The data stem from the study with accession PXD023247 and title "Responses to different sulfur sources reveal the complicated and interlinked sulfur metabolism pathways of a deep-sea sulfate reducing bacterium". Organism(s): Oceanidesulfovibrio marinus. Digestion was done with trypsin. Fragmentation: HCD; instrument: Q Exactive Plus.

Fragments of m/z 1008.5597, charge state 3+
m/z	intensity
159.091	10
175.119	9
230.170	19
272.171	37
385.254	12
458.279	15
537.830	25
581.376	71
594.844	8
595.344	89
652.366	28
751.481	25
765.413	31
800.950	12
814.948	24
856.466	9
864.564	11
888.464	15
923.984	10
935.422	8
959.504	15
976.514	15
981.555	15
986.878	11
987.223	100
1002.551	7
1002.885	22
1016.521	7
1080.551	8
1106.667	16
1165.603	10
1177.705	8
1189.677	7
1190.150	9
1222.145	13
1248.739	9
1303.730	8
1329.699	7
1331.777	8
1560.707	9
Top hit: (tmt)-STAIK(tmt)DDNPEVM(ox)AANQLGIPVIPR
Confidence: 0.99
Molecular formula: C126[13C]8H225N33[15N]2O41S; Precursor error: +1.5 ppm; Explained intensity: 83%; Bonds covered: 16 of 23; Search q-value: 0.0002; Source protein: UDP-N-acetylmuramate--L-alanine ligase (murC, A0ABX6NFP6); Position in protein: 72-95; Species: Oceanidesulfovibrio marinus; Observed mass: 3022.657 Da; Residues the ladder does not order: S1-D6, P9-E10, P20-V21
Ion assignments: 987.223: parent-64^3, 595.344: b7^2, 581.376: y5, 272.171: y2, 765.413: b10^2, 652.366: b8^2, 751.481: y7, 537.830: b6^2, 814.948: b11^2, 1002.885: parent-17^3, 230.170: tag ion, 1106.667: y10, 888.464: b12^2, 959.504: b14^2, 1222.145: b19^2, 385.254: y3, 864.564: y8, 923.984: b13^2, 1165.603: b18^2, 1248.739: y12, 175.119: y1, 1177.705: y11, 1303.730: b8, 1080.551: b16^2, 1331.777: y13-64, 1002.551: parent-18^3, 1016.521: b15^2, 1189.677: b7